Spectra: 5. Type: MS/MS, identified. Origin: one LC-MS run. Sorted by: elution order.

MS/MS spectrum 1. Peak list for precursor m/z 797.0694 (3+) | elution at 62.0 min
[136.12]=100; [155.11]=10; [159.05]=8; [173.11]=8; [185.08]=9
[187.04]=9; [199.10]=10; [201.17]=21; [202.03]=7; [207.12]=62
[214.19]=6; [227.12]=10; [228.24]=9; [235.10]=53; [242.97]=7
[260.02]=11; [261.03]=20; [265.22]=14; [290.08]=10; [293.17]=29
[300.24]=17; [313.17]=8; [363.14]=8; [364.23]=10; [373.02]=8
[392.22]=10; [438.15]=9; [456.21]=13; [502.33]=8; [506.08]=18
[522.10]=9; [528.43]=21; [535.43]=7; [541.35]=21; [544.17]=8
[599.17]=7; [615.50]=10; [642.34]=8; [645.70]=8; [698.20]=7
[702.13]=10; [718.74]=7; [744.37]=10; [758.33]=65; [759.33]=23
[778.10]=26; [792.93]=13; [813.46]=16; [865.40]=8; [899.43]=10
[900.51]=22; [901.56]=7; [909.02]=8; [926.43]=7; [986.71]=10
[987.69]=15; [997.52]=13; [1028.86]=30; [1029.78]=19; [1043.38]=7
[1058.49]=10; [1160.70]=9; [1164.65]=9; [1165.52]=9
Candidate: AYVSGDLEPHGVHPGDPYPLLR
Conf.: 85%
Calculated mass: 2388.1862 Da; Precursor error: +0.1 ppm; Protein's organism: Mycolicibacterium smegmatis; Observed mass: 2388.186 Da
Ions assigned:
[136.12]=100 "imm Y"; [155.11]=10 "unassigned"; [159.05]=8 "unassigned"; [173.11]=8 "unassigned"; [185.08]=9 "unassigned"
[187.04]=9 "unassigned"; [199.10]=10 "unassigned"; [201.17]=21 "y3++"; [202.03]=7 "unassigned"; [207.12]=62 "a2+"
[214.19]=6 "unassigned"; [227.12]=10 "unassigned"; [228.24]=9 "unassigned"; [235.10]=53 "b2+"; [242.97]=7 "unassigned"
[260.02]=11 "unassigned"; [261.03]=20 "unassigned"; [265.22]=14 "unassigned"; [290.08]=10 "unassigned"; [293.17]=29 "unassigned"
[300.24]=17 "unassigned"; [313.17]=8 "unassigned"; [363.14]=8 "unassigned"; [364.23]=10 "unassigned"; [373.02]=8 "unassigned"
[392.22]=10 "unassigned"; [438.15]=9 "unassigned"; [456.21]=13 "unassigned"; [502.33]=8 "unassigned"; [506.08]=18 "unassigned"
[522.10]=9 "unassigned"; [528.43]=21 "unassigned"; [535.43]=7 "b10++"; [541.35]=21 "unassigned"; [544.17]=8 "unassigned"
[599.17]=7 "unassigned"; [615.50]=10 "unassigned"; [642.34]=8 "unassigned"; [645.70]=8 "unassigned"; [698.20]=7 "unassigned"
[702.13]=10 "unassigned"; [718.74]=7 "unassigned"; [744.37]=10 "unassigned"; [758.33]=65 "y6+"; [759.33]=23 "y6+ isotope"
[778.10]=26 "y14++"; [792.93]=13 "unassigned"; [813.46]=16 "unassigned"; [865.40]=8 "unassigned"; [899.43]=10 "y16++"
[900.51]=22 "unassigned"; [901.56]=7 "unassigned"; [909.02]=8 "unassigned"; [926.43]=7 "unassigned"; [986.71]=10 "unassigned"
[987.69]=15 "unassigned"; [997.52]=13 "unassigned"; [1028.86]=30 "y19++"; [1029.78]=19 "unassigned"; [1043.38]=7 "unassigned"
[1058.49]=10 "unassigned"; [1160.70]=9 "unassigned"; [1164.65]=9 "y10+"; [1165.52]=9 "unassigned"

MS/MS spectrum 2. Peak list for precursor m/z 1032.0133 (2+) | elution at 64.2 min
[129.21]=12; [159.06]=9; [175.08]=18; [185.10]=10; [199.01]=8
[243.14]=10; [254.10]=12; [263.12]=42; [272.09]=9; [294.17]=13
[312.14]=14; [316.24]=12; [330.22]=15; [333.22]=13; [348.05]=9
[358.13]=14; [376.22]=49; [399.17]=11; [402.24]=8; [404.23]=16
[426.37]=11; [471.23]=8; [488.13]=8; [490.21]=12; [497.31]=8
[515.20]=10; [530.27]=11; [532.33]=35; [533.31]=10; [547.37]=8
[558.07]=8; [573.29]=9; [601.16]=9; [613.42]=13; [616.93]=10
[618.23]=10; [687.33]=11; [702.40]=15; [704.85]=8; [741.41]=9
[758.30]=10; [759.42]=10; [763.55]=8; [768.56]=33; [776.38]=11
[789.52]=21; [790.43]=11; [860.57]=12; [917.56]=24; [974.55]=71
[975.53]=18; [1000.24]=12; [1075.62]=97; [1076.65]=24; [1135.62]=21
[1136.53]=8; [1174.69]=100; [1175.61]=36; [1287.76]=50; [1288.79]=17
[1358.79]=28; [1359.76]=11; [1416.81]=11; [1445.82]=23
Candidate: M(ox)DINGASAIVTGGASGIGAASAR
Conf.: 99%
Calculated mass: 2062.0113 Da; Precursor error: +0.4 ppm; Protein's organism: Mycolicibacterium smegmatis; Observed mass: 2062.012 Da
Ions assigned:
[129.21]=12 "unassigned"; [159.06]=9 "unassigned"; [175.08]=18 "y1+"; [185.10]=10 "unassigned"; [199.01]=8 "unassigned"
[243.14]=10 "unassigned"; [254.10]=12 "unassigned"; [263.12]=42 "b2+"; [272.09]=9 "unassigned"; [294.17]=13 "unassigned"
[312.14]=14 "unassigned"; [316.24]=12 "y3-NH3+"; [330.22]=15 "unassigned"; [333.22]=13 "y3+"; [348.05]=9 "unassigned"
[358.13]=14 "b3-H2O+"; [376.22]=49 "b3+"; [399.17]=11 "unassigned"; [402.24]=8 "unassigned"; [404.23]=16 "y4+"
[426.37]=11 "unassigned"; [471.23]=8 "unassigned"; [488.13]=8 "unassigned"; [490.21]=12 "b4+"; [497.31]=8 "unassigned"
[515.20]=10 "unassigned"; [530.27]=11 "b5-NH3+"; [532.33]=35 "y6+"; [533.31]=10 "y6+ isotope"; [547.37]=8 "b5+"
[558.07]=8 "unassigned"; [573.29]=9 "unassigned"; [601.16]=9 "unassigned"; [613.42]=13 "unassigned"; [616.93]=10 "unassigned"
[618.23]=10 "b6+"; [687.33]=11 "b7-H2O+"; [702.40]=15 "y8+"; [704.85]=8 "unassigned"; [741.41]=9 "unassigned"
[758.30]=10 "b8-H2O+"; [759.42]=10 "unassigned"; [763.55]=8 "unassigned"; [768.56]=33 "unassigned"; [776.38]=11 "b8+"
[789.52]=21 "y9+"; [790.43]=11 "y9+ isotope"; [860.57]=12 "y10+"; [917.56]=24 "y11+"; [974.55]=71 "y12+"
[975.53]=18 "y12+ isotope"; [1000.24]=12 "unassigned"; [1075.62]=97 "y13+"; [1076.65]=24 "y13+ isotope"; [1135.62]=21 "unassigned"
[1136.53]=8 "unassigned"; [1174.69]=100 "y14+"; [1175.61]=36 "y14+ isotope"; [1287.76]=50 "y15+"; [1288.79]=17 "y15+ isotope"
[1358.79]=28 "y16+"; [1359.76]=11 "y16+ isotope"; [1416.81]=11 "unassigned"; [1445.82]=23 "y17+"

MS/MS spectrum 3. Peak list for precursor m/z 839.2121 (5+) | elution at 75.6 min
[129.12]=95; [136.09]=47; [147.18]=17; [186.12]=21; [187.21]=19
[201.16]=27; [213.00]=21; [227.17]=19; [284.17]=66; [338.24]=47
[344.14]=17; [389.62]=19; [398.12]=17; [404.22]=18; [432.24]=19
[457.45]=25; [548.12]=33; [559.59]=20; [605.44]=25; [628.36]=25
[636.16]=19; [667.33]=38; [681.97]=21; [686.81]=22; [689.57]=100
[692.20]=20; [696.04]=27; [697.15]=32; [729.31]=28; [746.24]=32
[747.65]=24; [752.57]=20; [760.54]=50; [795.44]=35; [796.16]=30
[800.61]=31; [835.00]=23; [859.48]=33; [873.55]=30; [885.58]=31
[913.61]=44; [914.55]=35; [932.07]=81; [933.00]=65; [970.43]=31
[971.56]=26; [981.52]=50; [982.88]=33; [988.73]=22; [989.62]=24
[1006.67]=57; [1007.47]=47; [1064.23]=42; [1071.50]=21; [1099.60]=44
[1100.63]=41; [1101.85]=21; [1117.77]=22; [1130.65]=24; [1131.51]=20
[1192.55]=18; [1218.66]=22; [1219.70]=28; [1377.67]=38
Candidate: AVSLHPGIEADQVADNTSFEVHGLDTAETTRLPSEDELK
Conf.: 90%
Calculated mass: 4191.0244 Da; Precursor error: -0.1 ppm; Observed mass: 4191.024 Da
Ions assigned:
[129.12]=95 "y1-H2O+"; [136.09]=47 "unassigned"; [147.18]=17 "y1+"; [186.12]=21 "unassigned"; [187.21]=19 "unassigned"
[201.16]=27 "unassigned"; [213.00]=21 "unassigned"; [227.17]=19 "unassigned"; [284.17]=66 "unassigned"; [338.24]=47 "unassigned"
[344.14]=17 "unassigned"; [389.62]=19 "unassigned"; [398.12]=17 "unassigned"; [404.22]=18 "unassigned"; [432.24]=19 "unassigned"
[457.45]=25 "unassigned"; [548.12]=33 "unassigned"; [559.59]=20 "unassigned"; [605.44]=25 "b6+"; [628.36]=25 "unassigned"
[636.16]=19 "unassigned"; [667.33]=38 "unassigned"; [681.97]=21 "unassigned"; [686.81]=22 "unassigned"; [689.57]=100 "unassigned"
[692.20]=20 "unassigned"; [696.04]=27 "unassigned"; [697.15]=32 "unassigned"; [729.31]=28 "unassigned"; [746.24]=32 "unassigned"
[747.65]=24 "y20+++"; [752.57]=20 "b15++"; [760.54]=50 "unassigned"; [795.44]=35 "y14++"; [796.16]=30 "unassigned"
[800.61]=31 "unassigned"; [835.00]=23 "unassigned"; [859.48]=33 "y23+++"; [873.55]=30 "unassigned"; [885.58]=31 "unassigned"
[913.61]=44 "unassigned"; [914.55]=35 "unassigned"; [932.07]=81 "unassigned"; [933.00]=65 "unassigned"; [970.43]=31 "unassigned"
[971.56]=26 "unassigned"; [981.52]=50 "unassigned"; [982.88]=33 "unassigned"; [988.73]=22 "unassigned"; [989.62]=24 "unassigned"
[1006.67]=57 "y18++"; [1007.47]=47 "unassigned"; [1064.23]=42 "unassigned"; [1071.50]=21 "unassigned"; [1099.60]=44 "unassigned"
[1100.63]=41 "unassigned"; [1101.85]=21 "unassigned"; [1117.77]=22 "unassigned"; [1130.65]=24 "unassigned"; [1131.51]=20 "unassigned"
[1192.55]=18 "unassigned"; [1218.66]=22 "b12+"; [1219.70]=28 "unassigned"; [1377.67]=38 "unassigned"

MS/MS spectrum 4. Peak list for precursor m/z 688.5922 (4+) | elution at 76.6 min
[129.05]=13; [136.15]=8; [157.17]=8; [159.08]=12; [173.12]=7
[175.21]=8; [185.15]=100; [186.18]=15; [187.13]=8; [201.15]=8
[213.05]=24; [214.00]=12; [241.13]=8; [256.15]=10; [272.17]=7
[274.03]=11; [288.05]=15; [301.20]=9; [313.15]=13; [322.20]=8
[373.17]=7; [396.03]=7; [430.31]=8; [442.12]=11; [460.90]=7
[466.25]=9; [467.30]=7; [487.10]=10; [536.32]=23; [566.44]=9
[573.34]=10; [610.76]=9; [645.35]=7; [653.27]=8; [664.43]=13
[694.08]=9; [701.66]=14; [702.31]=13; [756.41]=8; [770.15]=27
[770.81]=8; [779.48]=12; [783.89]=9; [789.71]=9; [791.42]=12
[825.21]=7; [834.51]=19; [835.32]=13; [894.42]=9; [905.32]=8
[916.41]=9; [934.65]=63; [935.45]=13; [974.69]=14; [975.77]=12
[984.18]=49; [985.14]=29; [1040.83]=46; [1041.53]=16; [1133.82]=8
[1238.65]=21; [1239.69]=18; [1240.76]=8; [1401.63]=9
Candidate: LVGDTGEIVSIEHYGESADDKTLFR
Conf.: 99%
Calculated mass: 2750.3399 Da; Precursor error: -0.1 ppm; Protein's organism: Mycolicibacterium smegmatis; Observed mass: 2750.340 Da
Ions assigned:
[129.05]=13 "unassigned"; [136.15]=8 "imm Y"; [157.17]=8 "y1-H2O+"; [159.08]=12 "unassigned"; [173.12]=7 "unassigned"
[175.21]=8 "y1+"; [185.15]=100 "a2+"; [186.18]=15 "unassigned"; [187.13]=8 "unassigned"; [201.15]=8 "unassigned"
[213.05]=24 "b2+"; [214.00]=12 "unassigned"; [241.13]=8 "unassigned"; [256.15]=10 "unassigned"; [272.17]=7 "b6++"
[274.03]=11 "unassigned"; [288.05]=15 "unassigned"; [301.20]=9 "unassigned"; [313.15]=13 "unassigned"; [322.20]=8 "y2+"
[373.17]=7 "unassigned"; [396.03]=7 "unassigned"; [430.31]=8 "unassigned"; [442.12]=11 "unassigned"; [460.90]=7 "unassigned"
[466.25]=9 "unassigned"; [467.30]=7 "unassigned"; [487.10]=10 "unassigned"; [536.32]=23 "y4+"; [566.44]=9 "unassigned"
[573.34]=10 "unassigned"; [610.76]=9 "unassigned"; [645.35]=7 "unassigned"; [653.27]=8 "unassigned"; [664.43]=13 "y5+"
[694.08]=9 "y18+++"; [701.66]=14 "y12++"; [702.31]=13 "unassigned"; [756.41]=8 "y20+++"; [770.15]=27 "y13++"
[770.81]=8 "unassigned"; [779.48]=12 "y6+"; [783.89]=9 "unassigned"; [789.71]=9 "unassigned"; [791.42]=12 "unassigned"
[825.21]=7 "unassigned"; [834.51]=19 "y14++"; [835.32]=13 "unassigned"; [894.42]=9 "y7+"; [905.32]=8 "unassigned"
[916.41]=9 "unassigned"; [934.65]=63 "y16++"; [935.45]=13 "unassigned"; [974.69]=14 "unassigned"; [975.77]=12 "unassigned"
[984.18]=49 "y17++"; [985.14]=29 "unassigned"; [1040.83]=46 "y18++"; [1041.53]=16 "unassigned"; [1133.82]=8 "y20++"
[1238.65]=21 "y11+"; [1239.69]=18 "y11+ isotope"; [1240.76]=8 "unassigned"; [1401.63]=9 "y12+"

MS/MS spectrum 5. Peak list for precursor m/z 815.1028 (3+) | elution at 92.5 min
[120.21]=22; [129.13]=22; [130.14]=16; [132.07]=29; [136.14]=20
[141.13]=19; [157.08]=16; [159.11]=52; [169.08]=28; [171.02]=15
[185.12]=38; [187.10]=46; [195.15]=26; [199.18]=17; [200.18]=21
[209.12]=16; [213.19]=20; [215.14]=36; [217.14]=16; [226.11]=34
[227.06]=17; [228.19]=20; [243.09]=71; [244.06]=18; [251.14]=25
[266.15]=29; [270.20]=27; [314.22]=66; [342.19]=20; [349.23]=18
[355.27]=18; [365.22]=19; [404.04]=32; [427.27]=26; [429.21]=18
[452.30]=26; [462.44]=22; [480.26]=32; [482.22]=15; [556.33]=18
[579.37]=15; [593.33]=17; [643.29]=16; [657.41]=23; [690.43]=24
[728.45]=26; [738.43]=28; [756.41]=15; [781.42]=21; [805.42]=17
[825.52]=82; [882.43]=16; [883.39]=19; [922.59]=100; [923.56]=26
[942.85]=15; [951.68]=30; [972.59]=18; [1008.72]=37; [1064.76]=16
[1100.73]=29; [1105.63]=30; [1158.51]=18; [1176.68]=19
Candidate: TLLIDAGEPSNGVAPAIGGLLGHDR
Conf.: 90%
Calculated mass: 2442.2867 Da; Precursor error: -0.0 ppm; Protein's organism: Mycolicibacterium smegmatis; Observed mass: 2442.287 Da
Ions assigned:
[120.21]=22 "unassigned"; [129.13]=22 "unassigned"; [130.14]=16 "unassigned"; [132.07]=29 "unassigned"; [136.14]=20 "unassigned"
[141.13]=19 "unassigned"; [157.08]=16 "y1-H2O+"; [159.11]=52 "unassigned"; [169.08]=28 "unassigned"; [171.02]=15 "unassigned"
[185.12]=38 "unassigned"; [187.10]=46 "a2+"; [195.15]=26 "unassigned"; [199.18]=17 "unassigned"; [200.18]=21 "unassigned"
[209.12]=16 "unassigned"; [213.19]=20 "unassigned"; [215.14]=36 "b2+"; [217.14]=16 "unassigned"; [226.11]=34 "unassigned"
[227.06]=17 "unassigned"; [228.19]=20 "unassigned"; [243.09]=71 "unassigned"; [244.06]=18 "unassigned"; [251.14]=25 "unassigned"
[266.15]=29 "unassigned"; [270.20]=27 "unassigned"; [314.22]=66 "unassigned"; [342.19]=20 "unassigned"; [349.23]=18 "unassigned"
[355.27]=18 "unassigned"; [365.22]=19 "unassigned"; [404.04]=32 "unassigned"; [427.27]=26 "y3+"; [429.21]=18 "unassigned"
[452.30]=26 "unassigned"; [462.44]=22 "unassigned"; [480.26]=32 "unassigned"; [482.22]=15 "unassigned"; [556.33]=18 "b5+"
[579.37]=15 "y5-H2O+"; [593.33]=17 "unassigned"; [643.29]=16 "unassigned"; [657.41]=23 "unassigned"; [690.43]=24 "unassigned"
[728.45]=26 "unassigned"; [738.43]=28 "unassigned"; [756.41]=15 "unassigned"; [781.42]=21 "unassigned"; [805.42]=17 "unassigned"
[825.52]=82 "unassigned"; [882.43]=16 "unassigned"; [883.39]=19 "unassigned"; [922.59]=100 "unassigned"; [923.56]=26 "unassigned"
[942.85]=15 "unassigned"; [951.68]=30 "unassigned"; [972.59]=18 "unassigned"; [1008.72]=37 "y10+"; [1064.76]=16 "unassigned"
[1100.73]=29 "unassigned"; [1105.63]=30 "y11+"; [1158.51]=18 "unassigned"; [1176.68]=19 "y12+"

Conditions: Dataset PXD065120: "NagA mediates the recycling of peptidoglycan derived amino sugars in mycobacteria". organism=Mycolicibacterium smegmatis. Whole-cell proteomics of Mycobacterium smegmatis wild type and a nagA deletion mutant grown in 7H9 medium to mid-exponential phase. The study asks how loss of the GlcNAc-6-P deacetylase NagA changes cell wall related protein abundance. Conditions of this sample: material: whole cells; medium: Middlebrook 7H9; time: mid-exponential phase (OD600 0.8); genotype: wild type. The peptides result from digestion with trypsin. Which instrument? Orbitrap Fusion. Fragments were measured at unit resolution, so match them within 0.5 m/z.